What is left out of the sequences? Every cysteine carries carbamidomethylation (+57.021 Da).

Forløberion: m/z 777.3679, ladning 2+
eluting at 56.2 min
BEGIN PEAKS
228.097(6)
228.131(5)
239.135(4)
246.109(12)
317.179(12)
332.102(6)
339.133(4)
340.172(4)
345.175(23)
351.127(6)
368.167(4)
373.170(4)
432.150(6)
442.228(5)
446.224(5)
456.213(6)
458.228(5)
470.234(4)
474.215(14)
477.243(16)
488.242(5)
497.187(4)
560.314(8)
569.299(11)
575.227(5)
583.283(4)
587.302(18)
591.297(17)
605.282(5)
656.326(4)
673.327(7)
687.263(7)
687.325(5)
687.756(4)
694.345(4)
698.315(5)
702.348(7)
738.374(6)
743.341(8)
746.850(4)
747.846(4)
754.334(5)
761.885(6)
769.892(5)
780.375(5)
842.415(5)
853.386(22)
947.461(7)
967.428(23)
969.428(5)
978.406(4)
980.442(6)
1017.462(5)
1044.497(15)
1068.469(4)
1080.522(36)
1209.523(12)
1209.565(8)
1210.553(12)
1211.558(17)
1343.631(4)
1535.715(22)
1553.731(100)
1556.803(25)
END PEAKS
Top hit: TSGVELNDFNCGLK [almost certain]
Modified residues: only the fixed ones
Chemical formula: C65H104N18O24S
Calculated monoisotopic mass: 1552.7192 Da
Share of listed intensity explained: 52%
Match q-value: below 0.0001
Peak annotations: 1553.73: prec; 1080.52: y(9); 967.43: y(8); 345.18: b(4); 853.39: y(7); 587.30: b(6); 591.30: y(5); 477.24: y(4); 474.22: b(5); 246.11: b(3); 569.30: b(6)-H2O; 1209.57: y(10); 456.21: b(5)-H2O; 228.10: b(3)-H2O; 738.37: y(6); 332.10: int NCG; 446.22: a(5); 605.28: y(10)^2+; 373.17: int SGVE

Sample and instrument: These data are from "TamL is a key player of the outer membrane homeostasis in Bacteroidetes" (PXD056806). Source species: Flavobacterium johnsoniae. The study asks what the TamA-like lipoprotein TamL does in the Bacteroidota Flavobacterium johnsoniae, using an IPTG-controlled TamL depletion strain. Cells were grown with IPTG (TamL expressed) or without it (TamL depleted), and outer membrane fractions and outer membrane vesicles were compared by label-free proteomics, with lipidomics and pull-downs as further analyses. Cleavage enzyme: trypsin. Instrument: timsTOF Pro.